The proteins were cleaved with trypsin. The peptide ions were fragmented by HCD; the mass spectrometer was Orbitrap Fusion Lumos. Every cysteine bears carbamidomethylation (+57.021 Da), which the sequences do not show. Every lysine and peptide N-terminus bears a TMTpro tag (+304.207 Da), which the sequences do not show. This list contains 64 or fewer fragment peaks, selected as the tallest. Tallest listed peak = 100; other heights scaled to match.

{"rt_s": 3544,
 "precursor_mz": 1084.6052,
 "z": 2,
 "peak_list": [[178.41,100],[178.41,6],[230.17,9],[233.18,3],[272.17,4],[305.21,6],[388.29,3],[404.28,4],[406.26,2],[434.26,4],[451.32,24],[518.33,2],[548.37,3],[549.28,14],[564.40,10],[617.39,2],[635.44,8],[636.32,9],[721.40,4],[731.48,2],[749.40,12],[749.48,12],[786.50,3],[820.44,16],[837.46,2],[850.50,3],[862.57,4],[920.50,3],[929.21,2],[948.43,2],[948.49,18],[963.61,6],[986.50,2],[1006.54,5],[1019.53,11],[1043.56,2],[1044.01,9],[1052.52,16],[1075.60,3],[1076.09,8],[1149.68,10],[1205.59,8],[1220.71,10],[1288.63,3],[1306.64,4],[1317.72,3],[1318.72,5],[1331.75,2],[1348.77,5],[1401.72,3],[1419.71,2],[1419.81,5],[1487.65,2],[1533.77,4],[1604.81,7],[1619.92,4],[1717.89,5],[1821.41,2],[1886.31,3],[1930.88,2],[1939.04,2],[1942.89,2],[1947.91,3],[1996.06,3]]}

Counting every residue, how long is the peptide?
Number of residues: 15.

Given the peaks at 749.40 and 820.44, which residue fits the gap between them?
A difference of 71.04 is observed; it matches alanine (A), residue mass 71.04.

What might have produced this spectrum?
EDSLAQAGETINALK (confidence 0.99)

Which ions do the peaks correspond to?
y1 at 451.32; y2 at 564.40; y3 at 635.44; y4 at 749.48; y5 at 862.57; y6 at 963.61; y8 at 1149.68; y9 at 1220.71; y10 at 1348.77; y11 at 1419.81; y13 at 1619.92; b1 at 434.26; b2 at 549.28; b3 at 636.32; b4 at 749.40; b5 at 820.44; b6 at 948.49; b7 at 1019.53; b9 at 1205.59; b10 at 1306.64; b12 at 1533.77; b13 at 1604.81; b14 at 1717.89; y10-NH3 at 1331.75; b10-H2O at 1288.63; b11-H2O at 1401.72; a1 at 406.26; a4 at 721.40; a6 at 920.50; p-H2O 2+ at 1075.60; p-NH3 2+ at 1076.09; whole tag at 305.21

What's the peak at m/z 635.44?
You are looking at y3 at m/z 635.44, which corresponds to the last 3 residues (ALK), charge 1+.

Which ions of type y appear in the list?
y1, y2, y3, y4, y5, y6, y8, y9, y10, y11 and y13.

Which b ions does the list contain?
b1, b2, b3, b4, b5, b6, b7, b9, b10, b12, b13 and b14.